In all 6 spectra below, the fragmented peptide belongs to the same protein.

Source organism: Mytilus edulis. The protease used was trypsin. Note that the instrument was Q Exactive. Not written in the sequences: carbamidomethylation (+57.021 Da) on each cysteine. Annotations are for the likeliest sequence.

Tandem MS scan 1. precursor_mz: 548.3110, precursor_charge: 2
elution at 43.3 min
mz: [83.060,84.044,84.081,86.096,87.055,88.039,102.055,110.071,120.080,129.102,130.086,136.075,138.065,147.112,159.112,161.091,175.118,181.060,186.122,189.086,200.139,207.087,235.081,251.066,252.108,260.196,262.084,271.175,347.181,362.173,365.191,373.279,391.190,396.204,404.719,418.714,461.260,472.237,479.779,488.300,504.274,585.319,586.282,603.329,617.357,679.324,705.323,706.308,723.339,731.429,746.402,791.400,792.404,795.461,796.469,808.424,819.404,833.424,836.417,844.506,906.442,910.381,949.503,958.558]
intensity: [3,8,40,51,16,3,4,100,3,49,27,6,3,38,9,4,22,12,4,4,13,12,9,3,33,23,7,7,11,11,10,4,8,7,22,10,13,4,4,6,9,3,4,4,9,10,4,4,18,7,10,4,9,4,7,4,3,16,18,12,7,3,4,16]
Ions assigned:
y1 +K 147.112
y2 +L 260.196
y3 +I 373.279
y4 +D 488.300
y5 +D 603.329
y6 +K 731.429
y7 +L 844.506
y8 +N 958.558
y8(2+) 479.779
b2 +HN 252.108
b3 +L 365.191
b6 +KDD 723.339
b6(2+) 362.173
b7 +I 836.417
b7(2+) 418.714
b8 +L 949.503
y1-H2O 129.102
y1-NH3 130.086
y5-H2O 585.319
b2-NH3 235.081
b3-H2O 347.181
b6-H2O 705.323
b6-NH3 706.308
b7-NH3 819.404
a7 808.424
int LKDD 472.237
K-NH3 immonium 84.081
L/I immonium 86.096
N immonium 87.055
D immonium 88.039
H immonium 110.071
Proposed sequence: HNLKDDILK (confident)

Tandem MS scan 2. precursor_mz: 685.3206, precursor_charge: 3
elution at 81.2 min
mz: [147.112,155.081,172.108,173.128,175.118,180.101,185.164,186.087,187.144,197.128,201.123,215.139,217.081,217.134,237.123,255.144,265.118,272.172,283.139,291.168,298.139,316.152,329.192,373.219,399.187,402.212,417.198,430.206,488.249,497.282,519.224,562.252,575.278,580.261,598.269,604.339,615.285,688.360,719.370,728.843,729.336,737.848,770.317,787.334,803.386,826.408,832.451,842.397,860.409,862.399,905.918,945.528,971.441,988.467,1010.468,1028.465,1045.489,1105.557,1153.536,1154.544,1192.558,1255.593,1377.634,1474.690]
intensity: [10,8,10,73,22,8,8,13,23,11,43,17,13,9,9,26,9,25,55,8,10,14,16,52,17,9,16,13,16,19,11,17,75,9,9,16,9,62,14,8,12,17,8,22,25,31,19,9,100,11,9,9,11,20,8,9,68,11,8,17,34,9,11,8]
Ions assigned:
y1 +R 175.118
y2 +P 272.172
y3 +T 373.219
y4 +D 488.249
y5 +S 575.278
y6 +I 688.360
y7 +D 803.386
y8 +G 860.409
y9 +Q 988.467
y10 +G 1045.489
y11 +F 1192.558
y13 +GQ 1377.634
y14 +P 1474.690
y14(2+) 737.848
b2 +TV 201.123
b3 +D 316.152
b4 +T 417.198
b5 +Y 580.261
b8 +PGQ 862.399
y2-NH3 255.144
y8-H2O 842.397
y9-NH3 971.441
y10-NH3 1028.465
y14-H2O(2+) 728.843
y14-NH3(2+) 729.336
b3-H2O 298.139
b4-H2O 399.187
b5-H2O 562.252
a2 173.128
int PG 155.081
int GQ 186.087
int DT 217.081
int TY-CO 237.123
int TY 265.118
int PGQ 283.139
int PGQF 430.206
int PGQFGQ 615.285
Proposed sequence: TVDTYPGQFGQGDISDTPR (confident)

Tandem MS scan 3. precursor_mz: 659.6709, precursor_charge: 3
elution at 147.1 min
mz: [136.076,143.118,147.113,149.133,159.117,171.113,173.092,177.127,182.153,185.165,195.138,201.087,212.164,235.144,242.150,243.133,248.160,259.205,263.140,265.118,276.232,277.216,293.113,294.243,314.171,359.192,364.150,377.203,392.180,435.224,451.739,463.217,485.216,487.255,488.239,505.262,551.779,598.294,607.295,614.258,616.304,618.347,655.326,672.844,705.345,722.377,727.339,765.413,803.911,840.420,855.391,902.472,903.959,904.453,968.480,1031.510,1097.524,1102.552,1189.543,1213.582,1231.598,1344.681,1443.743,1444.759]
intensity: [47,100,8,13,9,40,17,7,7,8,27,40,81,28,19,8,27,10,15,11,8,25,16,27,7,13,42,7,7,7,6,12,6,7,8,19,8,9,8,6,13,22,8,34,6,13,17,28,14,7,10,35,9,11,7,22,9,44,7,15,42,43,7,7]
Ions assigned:
y1 +K 147.113
y2 +T 248.160
y3 +E 377.203
y4 +Q 505.262
y5 +L 618.347
y6 +F 765.413
y7 +H 902.472
y7(2+) 451.739
y8 +E 1031.510
y9 +A 1102.552
y9(2+) 551.779
y10 +E 1231.598
y10(2+) 616.304
y11 +L 1344.681
y11(2+) 672.844
y12 +V 1443.743
y12(2+) 722.377
y13(2+) +Y 803.911
b2 +GI 171.113
b3 +A 242.150
y3-H2O 359.192
y4-H2O 487.255
y4-NH3 488.239
y10-H2O 1213.582
y10-H2O(2+) 607.295
a2 143.118
int AE-CO 173.092
int AE 201.087
int YV-CO 235.144
int LE 243.133
int YV 263.140
int EY-CO 265.118
int EY 293.113
int IAE 314.171
int AEY 364.150
int EYV 392.180
int AEYV 463.217
int AEHF 485.216
Y immonium 136.076
Proposed sequence: GIAEYVLEAEHFLQETK (confident)

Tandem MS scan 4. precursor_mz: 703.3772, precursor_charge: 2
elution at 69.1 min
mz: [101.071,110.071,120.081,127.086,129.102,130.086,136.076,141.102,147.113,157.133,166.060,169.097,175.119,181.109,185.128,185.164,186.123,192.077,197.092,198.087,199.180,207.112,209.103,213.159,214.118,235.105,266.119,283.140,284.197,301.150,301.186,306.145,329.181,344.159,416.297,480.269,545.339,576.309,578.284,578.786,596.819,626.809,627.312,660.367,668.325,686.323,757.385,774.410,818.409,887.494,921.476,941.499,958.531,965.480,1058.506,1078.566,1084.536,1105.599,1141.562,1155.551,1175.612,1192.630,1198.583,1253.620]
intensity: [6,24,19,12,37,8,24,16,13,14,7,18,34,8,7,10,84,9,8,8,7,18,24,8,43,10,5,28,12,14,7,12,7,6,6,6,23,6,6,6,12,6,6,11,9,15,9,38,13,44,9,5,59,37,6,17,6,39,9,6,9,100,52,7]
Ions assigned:
y1 +R 175.119
y3 +IK 416.297
y4 +E 545.339
y5 +D 660.367
y6 +N 774.410
y7 +L 887.494
y8 +A 958.531
y9 +F 1105.599
y10 +S 1192.630
y10(2+) 596.819
b2 +NV 214.118
b3 +S 301.150
y6-NH3 757.385
y8-NH3 941.499
y10-NH3 1175.612
b2-NH3 197.092
b3-H2O 283.140
a2 186.123
int AL-CO 157.133
int AL 185.128
int SFA 306.145
F immonium 120.081
Proposed sequence: NVSFALNDEIKR (confident)

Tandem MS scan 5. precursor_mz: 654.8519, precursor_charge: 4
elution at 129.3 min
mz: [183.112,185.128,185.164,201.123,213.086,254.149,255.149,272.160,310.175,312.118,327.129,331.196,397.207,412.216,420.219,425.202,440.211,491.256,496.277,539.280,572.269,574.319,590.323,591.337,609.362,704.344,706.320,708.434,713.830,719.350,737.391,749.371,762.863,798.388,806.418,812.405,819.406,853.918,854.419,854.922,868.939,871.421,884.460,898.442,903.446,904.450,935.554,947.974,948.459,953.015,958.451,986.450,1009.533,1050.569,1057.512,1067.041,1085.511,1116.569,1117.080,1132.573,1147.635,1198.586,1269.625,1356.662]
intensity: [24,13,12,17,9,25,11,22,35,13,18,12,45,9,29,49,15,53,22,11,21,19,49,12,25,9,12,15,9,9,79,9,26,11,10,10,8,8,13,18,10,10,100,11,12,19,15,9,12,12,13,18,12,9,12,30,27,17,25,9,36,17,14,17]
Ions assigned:
y2 +YK 310.175
y4 +SV 496.277
y5 +L 609.362
y6 +V 708.434
y8 +NL 935.554
y9 +D 1050.569
y10 +P 1147.635
y10(2+) 574.319
y17(2+) 1009.533
y18(2+) +D 1067.041
y19(2+) +V 1116.569
b2 +LS 201.123
b3 +A 272.160
b16(2+) 898.442
b2-H2O 183.112
b3-H2O 254.149
int PDN 327.129
int PDNL 440.211
int PDNLV 539.280
y19(2+) iso1 1117.080
Proposed sequence: LSALVDDFARPFHPDNLVLSVYK (confident)

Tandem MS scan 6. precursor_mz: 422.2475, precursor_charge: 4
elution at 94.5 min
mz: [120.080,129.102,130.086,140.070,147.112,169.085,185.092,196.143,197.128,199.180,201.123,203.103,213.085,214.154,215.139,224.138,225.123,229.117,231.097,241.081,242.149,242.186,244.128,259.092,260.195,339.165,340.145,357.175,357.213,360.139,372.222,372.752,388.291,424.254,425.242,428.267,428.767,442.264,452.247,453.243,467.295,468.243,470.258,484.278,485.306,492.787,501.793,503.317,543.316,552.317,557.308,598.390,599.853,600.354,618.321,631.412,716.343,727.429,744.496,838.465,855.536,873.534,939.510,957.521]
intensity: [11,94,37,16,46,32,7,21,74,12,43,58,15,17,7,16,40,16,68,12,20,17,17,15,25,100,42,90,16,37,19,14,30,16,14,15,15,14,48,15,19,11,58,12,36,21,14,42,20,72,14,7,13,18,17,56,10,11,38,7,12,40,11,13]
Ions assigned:
y1 +K 147.112
y2 +I 260.195
y3 +K 388.291
y4 +D 503.317
y5 +K 631.412
y6 +I 744.496
y6(2+) 372.752
y7 +E 873.534
y8(2+) +E 501.793
y9(2+) +T 552.317
b2 +QL 242.149
b3 +D 357.175
b4 +L 470.258
y1-H2O 129.102
y1-NH3 130.086
y2-H2O 242.186
y4-H2O 485.306
y7-H2O(2+) 428.267
y8-H2O(2+) 492.787
y9-H2O(2+) 543.316
y10-H2O(2+) 599.853
b2-H2O 224.138
b2-NH3 225.123
b3-H2O 339.165
b3-NH3 340.145
b4-H2O 452.247
a2 214.154
a4 442.264
int LT-H2O 197.128
int LD-CO 201.123
int TE-CO 203.103
int TE-H2O 213.085
int LT 215.139
int LD 229.117
int TE 231.097
int EE-H2O 241.081
int KD 244.128
int EE 259.092
int IKD 357.213
int TEE 360.139
int KDK 372.222
y7-H2O(2+) iso1 428.767
y10-H2O(2+) iso1 600.354
Proposed sequence: QLDLLTEEIKDKIK (confident)

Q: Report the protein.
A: MFN2 (MEDL_27245, A0A8S3RX23).

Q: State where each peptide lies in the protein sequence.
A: TVDTYPGQFGQGDISDTPR (7-25), GIAEYVLEAEHFLQETK (55-71), QLDLLTEEIKDKIK (408-421), NVSFALNDEIKR (430-441), LSALVDDFARPFHPDNLVLSVYK (442-464), HNLKDDILK (647-655).

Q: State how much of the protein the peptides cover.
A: 94 of 756 residues covered (12%).